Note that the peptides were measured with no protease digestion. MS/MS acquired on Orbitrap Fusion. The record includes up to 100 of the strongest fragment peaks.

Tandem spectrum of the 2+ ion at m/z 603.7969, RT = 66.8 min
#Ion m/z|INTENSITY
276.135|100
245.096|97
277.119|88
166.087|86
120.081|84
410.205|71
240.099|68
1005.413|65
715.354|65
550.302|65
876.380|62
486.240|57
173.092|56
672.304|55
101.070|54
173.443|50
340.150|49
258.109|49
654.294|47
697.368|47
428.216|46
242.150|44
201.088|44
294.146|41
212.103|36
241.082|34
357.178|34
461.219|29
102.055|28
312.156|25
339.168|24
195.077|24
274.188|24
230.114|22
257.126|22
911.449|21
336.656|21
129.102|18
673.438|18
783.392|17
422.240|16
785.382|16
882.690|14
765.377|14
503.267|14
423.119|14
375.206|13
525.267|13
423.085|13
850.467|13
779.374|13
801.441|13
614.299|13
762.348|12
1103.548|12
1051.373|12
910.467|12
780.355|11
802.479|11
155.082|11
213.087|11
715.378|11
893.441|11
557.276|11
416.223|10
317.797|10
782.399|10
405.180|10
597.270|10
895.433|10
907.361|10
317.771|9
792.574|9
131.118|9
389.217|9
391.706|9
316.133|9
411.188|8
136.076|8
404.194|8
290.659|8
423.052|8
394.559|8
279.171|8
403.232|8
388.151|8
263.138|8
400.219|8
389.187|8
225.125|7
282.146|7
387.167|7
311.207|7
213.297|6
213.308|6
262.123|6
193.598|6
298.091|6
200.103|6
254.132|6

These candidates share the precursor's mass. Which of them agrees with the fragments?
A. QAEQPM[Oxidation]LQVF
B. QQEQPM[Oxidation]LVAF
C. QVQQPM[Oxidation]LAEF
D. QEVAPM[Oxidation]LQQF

Best fit: D
Count of matched b and y ions: 2 for A, 2 for B, 1 for C and 9 for D.

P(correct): 99%
Assigned peaks:
- y(1), 166.087
- y(2), 294.146
- y(6), 779.374
- b(2), 258.109
- b(3), 357.178
- b(4), 428.216
- b(5), 525.267
- b(6), 672.304
- b(7), 785.382
- y(2)-H2O, 276.135
- y(2)-NH3, 277.119
- y(3)-H2O, 404.194
- y(3)-NH3, 405.180
- y(6)-CH4SO, 715.378
- y(6)-NH3, 762.348
- b(2)-H2O, 240.099
- b(2)-NH3, 241.082
- b(3)-H2O, 339.168
- b(3)-NH3, 340.150
- b(4)-H2O, 410.205
- b(4)-NH3, 411.188
- b(6)-H2O, 654.294
- b(8)-H2O, 895.433
- a(1), 101.070
- a(2), 230.114
- a(4), 400.219
- int. APM[Oxidation], 316.133
- int. M[Oxidation]LQ, 389.187
- int. PM[Oxidation]LQ, 486.240
- int. PM[Oxidation]LQQ, 614.299
- imm(E), 102.055
- imm(F), 120.081